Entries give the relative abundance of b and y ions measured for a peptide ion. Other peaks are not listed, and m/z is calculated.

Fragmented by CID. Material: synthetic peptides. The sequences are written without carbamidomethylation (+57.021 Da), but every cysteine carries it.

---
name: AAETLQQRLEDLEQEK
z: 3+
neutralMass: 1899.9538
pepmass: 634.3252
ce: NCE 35
mz_values: [202.611,267.132,272.124,276.155,323.674,373.172,381.187,404.214,445.709,449.741,486.256,502.251,506.283,533.257,570.804,580.301,614.314,628.318,644.331,646.341,684.859,708.360,742.373,749.381,761.368,764.902,813.410,815.426,877.931,879.947,890.410,898.474,915.466,1003.494,1011.558,1140.601,1159.595,1255.628]
intensity_values: [1,1,48,16,3,52,20,25,10,146,121,10,141,65,244,137,129,251,306,75,29,773,55,55,228,368,102,803,122,1000,178,21,70,64,8,9,1,4]
annotation: ["y3++","y4++","b3","y2","y5++","b4","y6++","y3","y7++","b8++","b5","y8++","b9++","y4","b10++","y9++","b6","b11++","y10++","y5","b12++","y11++","b7","b13++","y6","y12++","b14++","y13++","b15++","y14++","y7","b8","y15++","y8","b9","b10","y9","b11"]

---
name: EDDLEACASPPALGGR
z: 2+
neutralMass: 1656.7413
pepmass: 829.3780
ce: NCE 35
mz_values: [232.140,245.077,289.162,360.104,402.246,413.233,473.188,473.283,493.248,570.336,593.288,602.230,649.830,667.389,673.268,707.343,754.421,825.458,833.298,904.335,985.488,991.367,1056.526,1088.420,1185.473,1185.568,1256.510,1298.652,1369.594,1413.679,1426.615,1483.637,1528.706]
intensity_values: [1,1,55,9,45,4,26,26,4,51,5,53,17,1000,65,11,377,9,3,124,197,360,197,13,59,59,29,6,58,3,11,8,1]
annotation: ["y2","b2","y3","b3","y4","y9++","b4","y5","y10++","y6","y12++","b5","y13++","y7","b6","y14++","y8","y9","b7","b8","y10","b9","y11","b10","b11","y12","b12","y13","b13","y14","b14","b15","y15"]

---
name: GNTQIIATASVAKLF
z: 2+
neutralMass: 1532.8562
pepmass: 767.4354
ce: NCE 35
mz_values: [273.119,279.170,368.224,401.178,407.265,454.266,478.302,514.262,567.350,577.371,627.346,628.354,631.379,664.403,684.896,698.383,735.440,738.925,799.431,836.488,870.468,907.525,957.500,1020.609,1056.568,1127.605,1133.693,1255.700,1261.751,1362.799,1368.785]
intensity_values: [1,77,4,8,75,4,57,78,4,45,113,237,15,154,473,64,1000,31,33,65,99,73,31,139,54,117,30,172,4,1,33]
annotation: ["b3","y2","y7++","b4","y3","y9++","y4","b5","y11++","y5","b6","b13++","y12++","y6","b14++","b7","y7","y14++","b8","y8","b9","y9","b10","y10","b11","b12","y11","b13","y12","y13","b14"]

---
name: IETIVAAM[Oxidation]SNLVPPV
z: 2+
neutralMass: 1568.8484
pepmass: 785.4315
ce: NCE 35
mz_values: [243.134,312.192,344.182,411.260,457.266,524.344,556.334,627.371,638.387,698.408,725.419,845.444,872.455,932.476,943.492,1014.529,1046.519,1113.597,1159.603,1226.681,1258.671,1327.729,1355.724,1452.777]
intensity_values: [3,560,14,22,27,33,31,40,20,57,74,36,49,10,42,47,20,42,27,13,1000,3,10,1]
annotation: ["b2","y3","b3","y4","b4","y5","b5","b6","y6","b7","y7","b8","y8","b9","y9","y10","b10","y11","b11","y12","b12","y13","b13","b14"]

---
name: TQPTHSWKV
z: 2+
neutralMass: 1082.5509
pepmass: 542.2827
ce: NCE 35
mz_values: [230.114,246.181,283.140,327.166,379.203,419.696,427.730,428.214,432.261,483.743,491.759,519.293,565.273,652.305,656.352,757.399,838.384,854.452,966.479,982.510]
intensity_values: [344,34,5,6,2,6,199,67,18,251,11,53,21,18,18,13,64,1000,9,1]
annotation: ["b2","y2","b5++","b3","y6++","b7++","y7++","b4","y3","b8++","y8++","y4","b5","b6","y5","y6","b7","y7","b8","y8"]

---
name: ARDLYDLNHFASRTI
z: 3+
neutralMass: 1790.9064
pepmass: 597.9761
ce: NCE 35
mz_values: [195.129,228.146,233.150,310.164,343.172,389.251,416.227,424.219,456.257,473.249,476.283,481.241,529.791,547.320,549.770,587.304,619.320,623.304,658.823,668.836,694.388,702.339,725.378,734.347,780.389,782.891,830.913,831.447,847.431,860.942,945.490,961.474,1058.574,1098.533]
intensity_values: [4,26,9,8,72,43,434,20,144,131,223,26,670,984,575,44,70,409,168,78,1000,24,60,986,32,386,27,171,130,2,52,473,3,37]
annotation: ["y3++","b2","y2","b5++","b3","y3","y7++","b7++","b4","y8++","y4","b8++","y9++","y5","b9++","y10++","b5","b10++","b11++","y11++","y6","b12++","y12++","b6","b13++","y13++","b14++","y7","b7","y14++","y8","b8","y9","b9"]

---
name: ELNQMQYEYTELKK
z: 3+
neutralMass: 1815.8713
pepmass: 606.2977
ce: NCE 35
mz_values: [243.134,259.171,275.208,309.695,357.177,388.292,391.226,455.748,485.235,517.334,537.279,601.309,616.276,618.382,666.829,730.858,744.334,781.445,787.880,835.890,844.422,907.398,910.488,1036.440,1073.551]
intensity_values: [42,3,2,11,11,10,37,42,7,18,179,6,4,7,1000,339,1,10,398,3,7,1,5,2,6]
annotation: ["b2","y4++","y2","y5++","b3","y3","y6++","y7++","b4","y4","y8++","y9++","b5","y5","y10++","y11++","b6","y6","y12++","b13++","y13++","b7","y7","b8","y8"]

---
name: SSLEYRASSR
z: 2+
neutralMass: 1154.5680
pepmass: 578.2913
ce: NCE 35
mz_values: [175.071,175.119,262.151,288.155,288.664,349.183,370.196,404.203,417.198,420.220,434.717,491.235,491.259,534.775,580.261,736.362,739.385,807.400,868.427,894.432,981.464,981.511,1068.543]
intensity_values: [102,102,47,31,31,80,1000,6,56,238,62,72,72,60,2,108,30,51,22,61,174,174,1]
annotation: ["b2","y1","y2","b3","y5++","y3","y6++","b7++","b4","y4","y7++","b9++","y8++","y9++","b5","b6","y6","b7","y7","b8","b9","y8","y9"]

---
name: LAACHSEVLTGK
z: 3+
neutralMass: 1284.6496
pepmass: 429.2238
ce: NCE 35
mz_values: [147.113,185.128,204.134,209.637,256.166,259.171,277.131,305.182,320.647,367.208,385.169,416.196,418.266,434.703,435.738,491.245,515.753,517.334,551.271,553.255,586.790,640.287,646.377,733.409,769.330,868.398,870.468,981.482,1030.499]
intensity_values: [2,93,3,1,5,1,7,9,3,6,10,2,16,1,19,2,50,17,1000,7,302,1,6,13,3,3,9,1,1]
annotation: ["y1","b2","y2","y4++","b3","y5++","b5++","y3","b6++","y7++","b7++","b4","y4","b8++","y8++","b9++","y9++","y5","y10++","b5","y11++","b6","y6","y7","b7","b8","y8","b9","y9"]

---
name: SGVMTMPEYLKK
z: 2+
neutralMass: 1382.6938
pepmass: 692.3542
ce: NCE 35
mz_values: [244.129,275.208,375.170,388.292,389.229,454.749,476.217,505.273,551.355,570.793,607.258,619.301,620.327,648.838,680.398,704.311,777.451,833.353,908.491,996.417,1009.539,1109.501,1140.579,1237.596,1239.648,1296.669]
intensity_values: [94,29,45,27,15,23,57,26,83,470,76,11,123,44,19,5,1000,15,485,18,585,37,228,34,6,1]
annotation: ["b3","y2","b4","y3","y6++","y7++","b5","y8++","y4","y9++","b6","b11++","y10++","y11++","y5","b7","y6","b8","y7","b9","y8","b10","y9","b11","y10","y11"]

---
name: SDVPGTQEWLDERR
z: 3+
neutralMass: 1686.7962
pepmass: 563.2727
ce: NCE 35
mz_values: [166.114,175.119,203.066,230.635,302.135,331.220,344.690,399.187,437.730,456.209,460.263,502.251,557.257,566.281,575.290,616.805,645.315,685.315,688.374,693.842,743.376,800.889,814.358,874.453,1003.496,1228.548,1357.591]
intensity_values: [1,3,11,1,83,1,1,5,2,1,1,1,7,1,1,3,34,9,2,1000,115,6,1,1,1,1,1]
annotation: ["y2++","y1","b2","y3++","b3","y2","y5++","b4","y6++","b5","y3","y7++","b6","y8++","y4","y9++","y10++","b7","y5","y11++","y12++","y13++","b8","y6","y7","b11","b12"]

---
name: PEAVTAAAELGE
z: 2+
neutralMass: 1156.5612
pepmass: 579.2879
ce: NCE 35
mz_values: [205.082,227.103,298.140,318.166,397.208,447.209,498.256,518.246,569.293,589.283,640.330,660.320,711.367,761.368,840.410,860.436,931.473,953.494,1010.515,1060.516]
intensity_values: [67,36,32,95,128,338,261,575,1000,352,634,478,413,150,209,19,11,172,213,27]
annotation: ["y2","b2","b3","y3","b4","y4","b5","y5","b6","y6","b7","y7","b8","y8","b9","y9","y10","b10","b11","y11"]

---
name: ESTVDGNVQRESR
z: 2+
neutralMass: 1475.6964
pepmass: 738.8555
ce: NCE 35
mz_values: [262.151,318.130,387.714,391.194,417.198,473.247,530.760,532.225,547.295,580.294,630.818,651.800,674.334,703.289,888.465,930.416,945.486,1060.513,1086.517,1215.560,1260.629,1302.592,1347.661]
intensity_values: [156,6,8,23,5,1000,50,13,3,20,13,11,119,10,7,16,29,10,34,119,1,19,1]
annotation: ["y2","b3","y6++","y3","b4","y8++","y9++","b5","y4","y10++","y11++","b12++","y12++","b7","y7","b9","y8","y9","b10","b11","y11","b12","y12"]

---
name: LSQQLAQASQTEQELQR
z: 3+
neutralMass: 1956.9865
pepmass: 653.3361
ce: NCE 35
mz_values: [201.123,208.634,273.156,303.178,329.182,337.185,416.262,452.230,457.241,516.259,545.304,559.775,570.325,595.294,641.362,659.323,673.363,694.842,751.384,769.420,802.405,815.413,840.457,879.442,903.453,927.489,1031.512,1055.548,1118.544,1156.596,1189.581,1285.638,1413.697,1501.760,1629.819]
intensity_values: [14,4,5,88,18,21,89,45,52,56,205,55,174,170,1000,30,101,78,47,112,99,37,121,55,107,41,32,45,24,12,5,8,2,1,1]
annotation: ["b2","y3++","y4++","y2","b3","y5++","y3","y7++","b4","y8++","y4","y9++","b5","y10++","b6","y11++","y5","y12++","y13++","b7","y6","y14++","b8","y15++","y7","b9","y8","b10","y9","b11","y10","b12","b13","y13","y14"]